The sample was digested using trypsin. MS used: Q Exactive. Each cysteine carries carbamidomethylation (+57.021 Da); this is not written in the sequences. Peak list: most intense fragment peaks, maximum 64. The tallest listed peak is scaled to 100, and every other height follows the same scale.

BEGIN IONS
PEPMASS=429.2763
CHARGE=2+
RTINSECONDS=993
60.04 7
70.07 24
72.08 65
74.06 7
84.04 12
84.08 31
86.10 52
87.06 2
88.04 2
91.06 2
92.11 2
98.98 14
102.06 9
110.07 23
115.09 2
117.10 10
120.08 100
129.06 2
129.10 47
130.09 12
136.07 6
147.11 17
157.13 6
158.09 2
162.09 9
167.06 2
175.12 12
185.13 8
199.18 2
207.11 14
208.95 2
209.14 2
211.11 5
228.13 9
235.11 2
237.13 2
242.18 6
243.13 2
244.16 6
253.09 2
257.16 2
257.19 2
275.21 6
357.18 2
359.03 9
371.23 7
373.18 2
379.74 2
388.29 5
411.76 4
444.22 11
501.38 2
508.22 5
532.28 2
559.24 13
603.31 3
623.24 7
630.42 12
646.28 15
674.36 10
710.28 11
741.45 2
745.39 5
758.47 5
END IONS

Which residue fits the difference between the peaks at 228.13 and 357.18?
The residue matching the gap of 129.05 is glutamate (E), residue mass 129.04.

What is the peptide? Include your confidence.
VQEILKK
Est. probability: 0.99

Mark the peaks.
{"immonium V": 72.08, "immonium L/I": 86.10, "y1-H2O": 129.10, "immonium K-NH3": 84.08, "y1": 147.11, "y5": 630.42, "immonium E-H2O": 84.04, "y1-NH3": 130.09, "b2": 228.13, "immonium E": 102.06, "y6-NH3^2": 371.23, "y2": 275.21, "b2-NH3": 211.11, "y3": 388.29, "y6": 758.47, "y4": 501.38, "y6-NH3": 741.45, "b3": 357.18, "y2-H2O": 257.19, "y6^2": 379.74}

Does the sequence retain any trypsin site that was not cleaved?
The count is 1, after K6.

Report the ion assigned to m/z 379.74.
Ion: y6^2. m/z: 379.74. Corresponds to the last 6 residues (QEILKK), charge 2+.

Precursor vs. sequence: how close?
Computed m/z 429.2764, giving -0.2 ppm error.